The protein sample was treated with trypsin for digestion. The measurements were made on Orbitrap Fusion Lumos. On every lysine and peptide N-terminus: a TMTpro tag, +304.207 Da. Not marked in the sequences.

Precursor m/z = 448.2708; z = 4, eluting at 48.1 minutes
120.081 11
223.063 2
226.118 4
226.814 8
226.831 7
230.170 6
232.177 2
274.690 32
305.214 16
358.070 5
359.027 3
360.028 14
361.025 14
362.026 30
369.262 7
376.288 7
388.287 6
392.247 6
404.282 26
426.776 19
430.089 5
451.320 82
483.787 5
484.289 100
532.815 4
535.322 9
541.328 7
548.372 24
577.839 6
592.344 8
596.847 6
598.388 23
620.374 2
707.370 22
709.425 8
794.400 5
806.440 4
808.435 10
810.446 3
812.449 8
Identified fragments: immonium F (120.08); int. PQ (226.12); intact tag (305.21); b1++ (369.26); b2++ (426.78); y1 (451.32); b3++ (484.29); b4++ (532.82); b5++ (596.85); y2 (598.39); y3-NH3 (709.43)
Interpretation: KDDPQFK, 0.99
Modifications: only the fixed ones; Molecular formula: C63[13C]21H135N13[15N]6O22; Matched intensity: 50%; Bonds covered: 6 of 6; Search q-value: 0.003